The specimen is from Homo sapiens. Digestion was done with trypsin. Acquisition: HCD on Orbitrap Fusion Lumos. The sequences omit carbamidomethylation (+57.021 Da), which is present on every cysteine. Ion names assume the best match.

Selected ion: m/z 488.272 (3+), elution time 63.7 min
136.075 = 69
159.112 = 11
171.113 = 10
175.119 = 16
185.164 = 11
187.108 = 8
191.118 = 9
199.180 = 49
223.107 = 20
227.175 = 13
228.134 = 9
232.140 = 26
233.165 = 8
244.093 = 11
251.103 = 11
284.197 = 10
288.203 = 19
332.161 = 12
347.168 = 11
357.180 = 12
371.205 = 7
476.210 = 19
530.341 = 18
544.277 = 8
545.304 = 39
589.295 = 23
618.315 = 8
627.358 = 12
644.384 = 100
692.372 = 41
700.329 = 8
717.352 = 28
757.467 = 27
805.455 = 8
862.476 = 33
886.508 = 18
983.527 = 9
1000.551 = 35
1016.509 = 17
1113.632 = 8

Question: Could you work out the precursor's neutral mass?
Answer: In daltons, 1461.794, from (m/z − 1.00728) × 3.

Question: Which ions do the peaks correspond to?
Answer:
y1 +R: 175.119
y2 +I: 288.203
y3 +K[GG]: 530.341
y4 +N: 644.384
y5 +I: 757.467
y6 +E: 886.508
y7 +N: 1000.551
y8 +I: 1113.632
b2 +YS: 251.103
y4-NH3: 627.358
y7-NH3: 983.527
b3-H2O: 332.161
a2: 223.107
internal SV-CO: 159.112
internal SV: 187.108
internal IN: 228.134
internal NE: 244.093
internal INE: 357.180
immonium Y: 136.075

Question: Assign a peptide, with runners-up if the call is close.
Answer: YSVINEINK[GG]IR [secure]

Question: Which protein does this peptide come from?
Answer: E3 ubiquitin-protein ligase RNF213 (RNF213, Q63HN8), residues 3396 to 3406.

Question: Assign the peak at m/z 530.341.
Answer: For m/z 530.341, the assignment is y3: the last 3 residues (KIR), charge 1+.

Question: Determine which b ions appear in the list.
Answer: b2.